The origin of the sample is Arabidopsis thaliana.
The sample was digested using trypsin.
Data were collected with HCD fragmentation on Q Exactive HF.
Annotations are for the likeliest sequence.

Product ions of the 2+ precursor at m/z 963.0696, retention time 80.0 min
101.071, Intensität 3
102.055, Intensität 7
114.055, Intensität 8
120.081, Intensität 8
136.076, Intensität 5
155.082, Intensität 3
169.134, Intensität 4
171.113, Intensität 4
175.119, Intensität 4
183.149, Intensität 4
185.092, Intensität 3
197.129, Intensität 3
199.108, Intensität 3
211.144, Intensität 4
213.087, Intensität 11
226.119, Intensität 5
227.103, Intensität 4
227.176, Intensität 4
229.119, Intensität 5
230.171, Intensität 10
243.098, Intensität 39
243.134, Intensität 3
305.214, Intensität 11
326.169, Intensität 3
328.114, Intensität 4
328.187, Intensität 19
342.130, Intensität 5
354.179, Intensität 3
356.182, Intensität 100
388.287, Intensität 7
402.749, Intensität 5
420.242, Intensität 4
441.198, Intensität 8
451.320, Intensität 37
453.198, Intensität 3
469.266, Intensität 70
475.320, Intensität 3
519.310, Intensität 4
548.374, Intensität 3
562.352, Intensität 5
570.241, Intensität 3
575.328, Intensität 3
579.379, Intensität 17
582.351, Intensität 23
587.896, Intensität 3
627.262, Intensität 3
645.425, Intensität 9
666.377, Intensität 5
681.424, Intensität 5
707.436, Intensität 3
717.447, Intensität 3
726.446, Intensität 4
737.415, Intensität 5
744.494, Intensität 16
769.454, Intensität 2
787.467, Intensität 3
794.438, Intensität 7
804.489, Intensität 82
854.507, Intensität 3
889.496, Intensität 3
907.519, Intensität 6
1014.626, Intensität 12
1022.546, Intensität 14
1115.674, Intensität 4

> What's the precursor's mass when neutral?
That works out to 1924.125 Da: (m/z − 1.00728) × 2.

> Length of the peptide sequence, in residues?
The peptide has 14 residues.

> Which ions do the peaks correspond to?
m/z 451.320: y1
m/z 579.379: y2
m/z 707.436: y3
m/z 804.489: y4
m/z 1014.626: y6
m/z 1115.674: y7
m/z 114.055: b1
m/z 243.098: b2
m/z 356.182: b3
m/z 469.266: b4
m/z 582.351: b5
m/z 681.424: b6
m/z 562.352: y2-17
m/z 787.467: y4-17
m/z 328.187: a3
m/z 171.113: int TP-28
m/z 183.149: int PI-28
m/z 199.108: int TP
m/z 211.144: int PI
m/z 226.119: int PQ
m/z 227.176: int LL
m/z 229.119: int VE
m/z 243.134: int EL
m/z 354.179: int PQQ
m/z 101.071: Imm-Q
m/z 102.055: Imm-E
m/z 305.214: tag ion

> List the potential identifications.
[+42.0106]-AELLLVETPIPQQK[+304.2071] (99%)

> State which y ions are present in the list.
y1, y2, y3, y4, y6 and y7.

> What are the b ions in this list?
b1, b2, b3, b4, b5 and b6.

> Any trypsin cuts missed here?
Zero missed sites.